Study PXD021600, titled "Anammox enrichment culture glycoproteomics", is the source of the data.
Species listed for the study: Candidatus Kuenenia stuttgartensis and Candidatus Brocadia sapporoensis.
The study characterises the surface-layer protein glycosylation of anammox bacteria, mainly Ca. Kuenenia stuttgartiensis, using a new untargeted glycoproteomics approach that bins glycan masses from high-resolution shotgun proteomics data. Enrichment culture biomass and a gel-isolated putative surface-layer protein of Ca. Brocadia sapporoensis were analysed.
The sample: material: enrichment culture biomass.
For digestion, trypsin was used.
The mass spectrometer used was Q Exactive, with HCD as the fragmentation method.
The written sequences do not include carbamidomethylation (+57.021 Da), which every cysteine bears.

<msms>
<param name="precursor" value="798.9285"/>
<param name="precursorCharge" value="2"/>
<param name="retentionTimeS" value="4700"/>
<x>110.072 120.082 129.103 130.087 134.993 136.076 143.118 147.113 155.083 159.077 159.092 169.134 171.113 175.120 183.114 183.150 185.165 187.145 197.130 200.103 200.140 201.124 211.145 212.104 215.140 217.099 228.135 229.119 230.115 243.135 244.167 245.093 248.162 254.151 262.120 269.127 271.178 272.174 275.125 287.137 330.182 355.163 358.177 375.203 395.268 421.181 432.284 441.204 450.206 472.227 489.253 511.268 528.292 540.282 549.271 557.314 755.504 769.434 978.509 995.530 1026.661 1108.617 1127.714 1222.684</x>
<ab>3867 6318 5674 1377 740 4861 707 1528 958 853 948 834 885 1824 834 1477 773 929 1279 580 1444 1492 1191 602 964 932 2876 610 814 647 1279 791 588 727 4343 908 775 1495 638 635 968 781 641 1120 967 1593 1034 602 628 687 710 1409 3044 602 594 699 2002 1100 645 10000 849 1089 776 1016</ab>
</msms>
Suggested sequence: no reliable match
Precursor neutral mass: 1595.842 Da